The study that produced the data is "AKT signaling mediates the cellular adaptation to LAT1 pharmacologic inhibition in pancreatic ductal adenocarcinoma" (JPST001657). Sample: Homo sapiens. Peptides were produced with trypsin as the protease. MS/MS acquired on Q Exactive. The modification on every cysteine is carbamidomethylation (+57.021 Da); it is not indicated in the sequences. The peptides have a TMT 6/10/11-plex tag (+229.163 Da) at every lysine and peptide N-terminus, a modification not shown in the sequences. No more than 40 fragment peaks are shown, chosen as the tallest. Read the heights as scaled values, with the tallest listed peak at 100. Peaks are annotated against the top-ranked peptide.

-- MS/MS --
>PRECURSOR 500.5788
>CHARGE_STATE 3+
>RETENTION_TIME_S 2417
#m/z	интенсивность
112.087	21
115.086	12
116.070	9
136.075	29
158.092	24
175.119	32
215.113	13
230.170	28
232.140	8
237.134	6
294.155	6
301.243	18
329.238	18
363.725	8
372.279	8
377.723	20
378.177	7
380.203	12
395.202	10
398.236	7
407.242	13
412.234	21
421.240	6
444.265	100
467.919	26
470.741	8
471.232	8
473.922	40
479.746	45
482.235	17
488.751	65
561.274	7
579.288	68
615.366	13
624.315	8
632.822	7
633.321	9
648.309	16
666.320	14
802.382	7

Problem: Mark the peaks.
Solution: R-NH3 immonium = 112.087, Y immonium = 136.075, y1-NH3 = 158.092, y1 = 175.119, y2-NH3 = 215.113, intact tag = 230.170, y2 = 232.140, a1 = 301.243, b1 = 329.238, b5++ = 377.723, y3-NH3 = 378.177, y3 = 395.202, b6-H3PO4++ = 412.234, b2 = 444.265, precursor-H3PO4+++ = 467.919, y9-H3PO4++ = 479.746, y4 = 482.235, y5-H2O = 561.274, y5 = 579.288, y6-H3PO4 = 648.309

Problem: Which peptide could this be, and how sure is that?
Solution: VDGPRS(+79.97)PSYGR (prob. 99%)

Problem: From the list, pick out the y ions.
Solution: y1, y2, y3, y4 and y5.

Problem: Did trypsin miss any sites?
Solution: 1 left uncut: after R5.

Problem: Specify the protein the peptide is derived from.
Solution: Serine/arginine-rich splicing factor 1 (SRSF1, Q07955), residues 194 to 204.